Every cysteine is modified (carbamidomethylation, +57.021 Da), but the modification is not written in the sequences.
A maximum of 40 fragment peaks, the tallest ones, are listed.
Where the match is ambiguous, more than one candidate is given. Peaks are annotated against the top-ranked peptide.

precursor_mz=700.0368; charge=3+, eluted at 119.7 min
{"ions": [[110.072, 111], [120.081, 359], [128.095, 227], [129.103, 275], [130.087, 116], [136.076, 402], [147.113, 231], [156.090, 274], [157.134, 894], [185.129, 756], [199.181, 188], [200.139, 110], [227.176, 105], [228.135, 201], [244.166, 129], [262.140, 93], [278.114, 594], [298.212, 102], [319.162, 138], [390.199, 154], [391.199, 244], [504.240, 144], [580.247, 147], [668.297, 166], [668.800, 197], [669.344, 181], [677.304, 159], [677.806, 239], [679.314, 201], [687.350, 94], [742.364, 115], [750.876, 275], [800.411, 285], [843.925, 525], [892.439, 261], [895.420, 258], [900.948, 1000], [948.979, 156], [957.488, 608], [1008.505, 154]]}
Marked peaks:
mz,ion
147.113,y1
262.140,y2
319.162,y3
390.199,y4
504.240,y5
750.876,y13^2
800.411,y14^2
843.925,y15^2
900.948,y16^2
957.488,y17^2
185.129,b2
298.212,b3
129.103,y1-H2O
130.087,y1-NH3
742.364,y13-NH3^2
892.439,y16-NH3^2
948.979,y17-NH3^2
157.134,a2
199.181,internal-LI-CO
200.139,internal-IN-CO
227.176,internal-LI
228.135,internal-IN
Plausible peptides:
#1 ALINSVQQNREDILNAGDK | 0.99
Mods: none | Molecular formula: C87H148N28O32 | Calculated monoisotopic mass: 2097.0814 Da | Precursor mass error: +3.4 ppm | Share of listed intensity explained: 62% | From protein: Non-structural maintenance of chromosomes element 4 homolog A (NSMCE4A, Q9NXX6) | Taxon: Homo sapiens | Measured neutral mass: 2097.089 Da

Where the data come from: Organism(s): Homo sapiens. Conditions of this sample: material: cell line; strain: TOV112D. For digestion, trypsin was used. Fragmentation technique: HCD.